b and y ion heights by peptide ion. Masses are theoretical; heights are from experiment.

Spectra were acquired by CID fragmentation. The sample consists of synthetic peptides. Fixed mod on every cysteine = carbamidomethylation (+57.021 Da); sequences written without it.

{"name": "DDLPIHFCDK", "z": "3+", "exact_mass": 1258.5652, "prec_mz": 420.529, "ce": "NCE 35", "mz": [819.382, 706.298, 572.776, 569.239, 557.237, 554.282, 515.263, 458.721, 441.198, 422.170, 419.708, 410.195, 353.652, 346.174, 344.145, 285.123, 262.140, 231.061, 147.113], "relInt": [1, 1, 4, 2, 1, 1, 100, 58, 1, 1, 1, 6, 2, 1, 6, 1, 1, 16, 1], "annotation": ["y6", "y5", "y9^2", "y4", "b9^2", "b5", "y8^2", "y7^2", "b4", "y3", "b7^2", "y6^2", "y5^2", "b6^2", "b3", "y4^2", "y2", "b2", "y1"]}

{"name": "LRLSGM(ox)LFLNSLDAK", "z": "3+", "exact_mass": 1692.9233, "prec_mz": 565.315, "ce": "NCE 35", "mz": [1248.677, 1161.645, 1047.602, 1020.572, 934.518, 907.488, 787.449, 774.416, 760.420, 738.898, 712.876, 681.384, 674.365, 656.334, 647.336, 624.842, 584.308, 581.326, 533.293, 527.330, 524.305, 510.790, 470.309, 467.763, 454.248, 446.261, 394.228, 383.277, 380.714, 337.686, 333.177, 324.172, 270.192, 267.150, 264.169, 235.658, 218.150], "relInt": [1, 1, 2, 3, 18, 19, 29, 8, 89, 22, 1, 12, 17, 1, 76, 15, 1, 8, 19, 2, 100, 28, 2, 91, 72, 12, 32, 1, 25, 12, 11, 2, 1, 1, 1, 1, 8], "annotation": ["b11", "b10", "b9", "y9", "b8", "y8", "b7", "b14^2", "y7", "b13^2", "y13^2", "b12^2", "b6", "y12^2", "y6", "b11^2", "y10^2", "b10^2", "y5", "b5", "b9^2", "y9^2", "b4", "b8^2", "y8^2", "y4", "b7^2", "b3", "y7^2", "b6^2", "y3", "y6^2", "b2", "y5^2", "b5^2", "b4^2", "y2"]}

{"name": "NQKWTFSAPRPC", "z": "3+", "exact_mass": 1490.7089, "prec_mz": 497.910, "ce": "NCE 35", "mz": [1121.520, 963.468, 935.440, 892.431, 834.393, 805.399, 689.340, 687.324, 658.331, 657.341, 625.311, 608.815, 600.292, 561.263, 557.283, 529.255, 482.238, 468.224, 446.719, 432.202, 417.700, 403.203, 371.204, 344.166, 329.669, 300.650, 279.145, 276.101, 265.131, 243.109, 186.106, 179.048], "relInt": [1, 3, 1, 2, 2, 5, 7, 26, 8, 1, 21, 3, 12, 15, 2, 100, 28, 11, 10, 6, 5, 16, 4, 4, 2, 4, 1, 3, 16, 5, 1, 1], "annotation": ["y9", "b8", "y8", "b7", "y7", "b6", "y11^2", "y6", "b5", "b11^2", "y10^2", "b10^2", "y5", "y9^2", "b4", "y4", "b8^2", "y8^2", "b7^2", "y3", "y7^2", "b6^2", "b3", "y6^2", "b5^2", "y5^2", "b4^2", "y2", "y4^2", "b2", "b3^2", "y1"]}

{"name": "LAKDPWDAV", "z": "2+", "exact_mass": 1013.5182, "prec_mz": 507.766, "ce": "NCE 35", "mz": [901.441, 897.446, 830.404, 826.409, 711.382, 702.309, 587.282, 525.303, 490.230, 451.224, 449.227, 428.250, 415.706, 413.708, 356.195, 313.223, 304.150, 263.155, 189.123, 185.128], "relInt": [15, 23, 65, 39, 21, 22, 20, 2, 9, 3, 100, 22, 1, 20, 3, 7, 4, 1, 15, 19], "annotation": ["y8", "b8", "y7", "b7", "b6", "y6", "y5", "b5", "y4", "y8^2", "b8^2", "b4", "y7^2", "b7^2", "b6^2", "b3", "y3", "b5^2", "y2", "b2"]}

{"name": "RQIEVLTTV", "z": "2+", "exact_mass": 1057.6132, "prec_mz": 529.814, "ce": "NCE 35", "mz": [941.541, 840.494, 774.461, 739.446, 661.377, 626.362, 532.334, 527.294, 471.274, 433.266, 420.751, 398.251, 370.227, 320.182, 285.167, 264.150, 219.134], "relInt": [15, 100, 1, 89, 4, 55, 1, 1, 57, 31, 20, 10, 6, 37, 3, 1, 50], "annotation": ["b8", "b7", "y7", "b6", "y6", "b5", "y5", "b4", "b8^2", "y4", "b7^2", "b3", "b6^2", "y3", "b2", "b4^2", "y2"]}

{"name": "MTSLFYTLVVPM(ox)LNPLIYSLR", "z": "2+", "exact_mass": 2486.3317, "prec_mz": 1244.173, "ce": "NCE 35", "mz": [1950.048, 1908.066, 1836.964, 1745.003, 1723.880, 1643.955, 1626.827, 1530.871, 1512.784, 1431.803, 1399.700, 1332.734, 1252.665, 1235.682, 1155.612, 1088.646, 1084.613, 1056.543, 975.562, 957.475, 861.519, 844.391, 822.481, 764.466, 743.343, 716.405, 651.382, 580.280, 538.298, 433.212], "relInt": [2, 1, 1, 2, 1, 2, 2, 10, 2, 32, 1, 100, 1, 1, 22, 2, 2, 8, 6, 3, 5, 1, 1, 1, 1, 1, 1, 1, 6, 1], "annotation": ["b17", "y16", "b16", "y15", "b15", "y14", "b14", "y13", "b13", "y12", "b12", "y11", "b11", "y10", "b10", "y9", "y18^2", "b9", "y8", "b8", "y7", "b7", "y14^2", "y6", "b6", "y12^2", "y5", "b5", "y4", "b4"]}

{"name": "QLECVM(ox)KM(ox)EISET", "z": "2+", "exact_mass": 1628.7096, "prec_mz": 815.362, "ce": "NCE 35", "mz": [1388.574, 1381.616, 1294.584, 1259.532, 1181.500, 1099.501, 1052.457, 1000.433, 905.422, 853.397, 777.327, 755.833, 751.333, 725.302, 694.791, 691.312, 647.796, 630.292, 630.269, 591.254, 578.267, 550.254, 531.223, 526.732, 500.720, 453.215, 449.224, 427.202, 371.193, 336.140, 249.108, 242.150], "relInt": [6, 11, 72, 10, 16, 6, 5, 16, 4, 14, 17, 100, 7, 8, 2, 39, 70, 13, 13, 29, 5, 1, 3, 3, 1, 1, 6, 1, 6, 16, 2, 2], "annotation": ["y11", "b11", "b10", "y10", "b9", "y9", "b8", "y8", "b7", "y7", "b6", "b12^2", "y12^2", "y6", "y11^2", "b11^2", "b10^2", "b5", "y10^2", "b9^2", "y5", "y9^2", "b4", "b8^2", "y8^2", "b7^2", "y4", "y7^2", "b3", "y3", "y2", "b2"]}

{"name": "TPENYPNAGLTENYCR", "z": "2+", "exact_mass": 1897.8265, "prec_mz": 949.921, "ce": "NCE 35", "mz": [1797.786, 1724.722, 1700.733, 1571.691, 1564.691, 1457.648, 1401.628, 1294.584, 1287.585, 1197.532, 1158.543, 1083.489, 1057.495, 1012.452, 955.430, 944.411, 899.397, 887.389, 850.870, 842.346, 816.352, 786.349, 741.298, 729.328, 702.309, 647.796, 612.256, 605.257, 599.269, 542.248, 506.729, 498.213, 442.193, 335.150, 328.150], "relInt": [1, 1, 2, 6, 1, 9, 1, 100, 2, 5, 1, 8, 3, 22, 1, 1, 6, 3, 1, 18, 2, 2, 6, 4, 1, 6, 8, 15, 1, 1, 1, 3, 4, 2, 1], "annotation": ["y15", "b15", "y14", "y13", "b14", "y12", "b13", "y11", "b12", "y10", "b11", "y9", "b10", "y8", "y7", "b9", "y15^2", "b8", "y14^2", "y6", "b7", "y13^2", "y5", "y12^2", "b6", "y11^2", "y4", "b5", "y10^2", "y9^2", "y8^2", "y3", "b4", "y2", "b3"]}